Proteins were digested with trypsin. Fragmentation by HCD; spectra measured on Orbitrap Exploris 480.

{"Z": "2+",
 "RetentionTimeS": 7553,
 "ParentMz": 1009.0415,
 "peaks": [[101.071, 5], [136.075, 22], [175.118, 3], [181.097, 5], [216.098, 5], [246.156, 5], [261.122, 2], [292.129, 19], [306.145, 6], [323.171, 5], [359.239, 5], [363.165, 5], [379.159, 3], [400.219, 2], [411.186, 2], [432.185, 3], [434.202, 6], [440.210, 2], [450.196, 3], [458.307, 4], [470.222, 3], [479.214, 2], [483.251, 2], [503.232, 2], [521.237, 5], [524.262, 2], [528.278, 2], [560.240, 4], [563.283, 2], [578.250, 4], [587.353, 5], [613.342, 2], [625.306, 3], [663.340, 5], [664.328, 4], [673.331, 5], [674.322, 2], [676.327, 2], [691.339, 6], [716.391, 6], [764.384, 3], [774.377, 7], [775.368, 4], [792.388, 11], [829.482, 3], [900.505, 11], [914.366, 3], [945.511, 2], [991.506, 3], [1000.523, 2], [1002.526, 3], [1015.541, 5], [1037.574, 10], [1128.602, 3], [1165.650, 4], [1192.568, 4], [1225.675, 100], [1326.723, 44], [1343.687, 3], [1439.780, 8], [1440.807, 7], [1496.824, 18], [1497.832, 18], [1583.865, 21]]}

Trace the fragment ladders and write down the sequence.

Precursor m/z 1009.0415 at 2+ works out to 2016.068 Da neutral mass.

Starting from water plus a proton (19.018), the y series reads from the C-terminus:
y1 175.118: +156.100 = R
y2 246.156: +71.038 = A
y3 359.239: +113.083 = L/I
y4 458.307: +99.068 = V
y5 587.353: +129.046 = E
y6 716.391: +129.038 = E
y7 829.482: +113.091 = L/I
y8 900.505: +71.023 = A
y9 1015.541: +115.036 = D
y11 1225.675: +210.134 = possibly L/I + P (order not shown)
y12 1326.723: +101.048 = T
y14 1496.824: +170.101 = possibly A + V, or G + L/I (order not shown)
y15 1583.865: +87.041 = S
Interval from the last y ion to the full peptide (MH+): 433.21 = a gap of unknown composition

With a proton (1.007) as the starting point, the b ladder from the N-terminus reads:
b 306.145: +305.138 = a gap of unknown composition
b 434.202: +128.057 = Q
b 521.237: +87.035 = S
b 578.250: +57.013 = G
b 691.339: +113.089 = L/I
b 792.388: +101.049 = T
b 1002.526: +210.138 = possibly L/I + P (order not shown)

Together the steps give [305.138]QSGLT[210.138]DALEEVLAR, with each open stretch written as its mass. Any L could be I.

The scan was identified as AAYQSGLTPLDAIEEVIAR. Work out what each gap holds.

Gap 305.138 -> AAY (305.138)
Gap 210.138 -> PL (210.137)
Total: 2016.053 Da calculated, 2016.068 Da from the precursor.

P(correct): 0.90
Fragment annotation: 101.071 Imm-Q, 136.075 Imm-Y, 175.118 y1, 216.098 internal QS, 246.156 y2, 292.129 internal YQ, 306.145 b3, 359.239 y3, 363.165 internal AYQ, 379.159 internal YQS, 434.202 b4, 450.196 internal AYQS, 458.307 y4, 521.237 b5, 560.240 b6-H2O, 578.250 b6, 587.353 y5, 613.342 y11^2, 663.340 a7, 673.331 b7-H2O, 691.339 b7, 716.391 y6, 774.377 b8-H2O, 775.368 b8-NH3, 792.388 b8, 829.482 y7, 900.505 y8, 1000.523 precursor-NH3^2, 1002.526 b10, 1015.541 y9, 1225.675 y11, 1326.723 y12, 1496.824 y14, 1497.832 y14 isotope, 1583.865 y15